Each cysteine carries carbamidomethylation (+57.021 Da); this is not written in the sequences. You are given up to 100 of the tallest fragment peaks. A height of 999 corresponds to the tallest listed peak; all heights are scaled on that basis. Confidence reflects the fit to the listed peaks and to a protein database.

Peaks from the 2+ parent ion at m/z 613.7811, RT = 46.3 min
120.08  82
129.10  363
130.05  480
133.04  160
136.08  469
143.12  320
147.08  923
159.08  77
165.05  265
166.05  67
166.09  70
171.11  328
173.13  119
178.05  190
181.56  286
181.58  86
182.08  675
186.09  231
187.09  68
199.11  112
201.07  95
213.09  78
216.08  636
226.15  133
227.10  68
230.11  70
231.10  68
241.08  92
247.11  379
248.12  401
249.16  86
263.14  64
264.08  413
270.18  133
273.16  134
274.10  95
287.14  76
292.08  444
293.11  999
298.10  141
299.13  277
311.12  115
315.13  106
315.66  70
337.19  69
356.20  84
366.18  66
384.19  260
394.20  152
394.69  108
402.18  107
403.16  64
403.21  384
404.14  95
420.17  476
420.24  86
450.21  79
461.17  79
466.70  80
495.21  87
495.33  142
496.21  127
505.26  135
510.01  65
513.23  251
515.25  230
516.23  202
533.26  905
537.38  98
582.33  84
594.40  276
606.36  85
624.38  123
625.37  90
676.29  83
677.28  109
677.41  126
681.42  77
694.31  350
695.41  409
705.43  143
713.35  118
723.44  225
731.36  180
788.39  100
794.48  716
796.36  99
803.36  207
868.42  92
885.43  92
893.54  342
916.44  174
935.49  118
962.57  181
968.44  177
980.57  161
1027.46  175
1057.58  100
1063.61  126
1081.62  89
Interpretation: CMKIPTGQEY
Confidence in the match: 0.99
Theoretical neutral mass: 1225.5471 Da; Precursor error: +0.4 ppm; Explained intensity: 38%; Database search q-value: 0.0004; Protein match: Calcium/calmodulin-dependent protein kinase type II subunit delta (CAMK2D, Q13557); Protein positions: 31-40; Observed mass: 1225.548 Da; Cleavage: one end was not made by the enzyme; Residues whose order the peaks leave open: C1-M2
Fragment ions: a1 = 133.04, Y immonium = 136.08, y1 = 182.08, a2 = 264.08, TGQ internal = 287.14, b2 = 292.08, y2-18 = 293.11, y2 = 311.12, GQE internal = 315.13, b5^2+ = 315.66, b6^2+ = 366.18, PTGQ internal = 384.19, b7^2+ = 394.69, b3 = 420.17, b8-17^2+ = 450.21, y4 = 496.21, a4 = 505.26, PTGQE internal = 513.23, b4-18 = 515.25, b4-17 = 516.23, b4 = 533.26, y6-18 = 676.29, y6-17 = 677.28, y6 = 694.31, b6-18 = 713.35, b6 = 731.36, b7 = 788.39, b8 = 916.44, y8 = 935.49, b9-18 = 1027.46

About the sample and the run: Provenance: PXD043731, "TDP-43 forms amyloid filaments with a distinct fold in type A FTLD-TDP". organism=Homo sapiens. The proteins underwent chymotrypsin digestion. Fragmentation was carried out by HCD, with Orbitrap Eclipse as the instrument.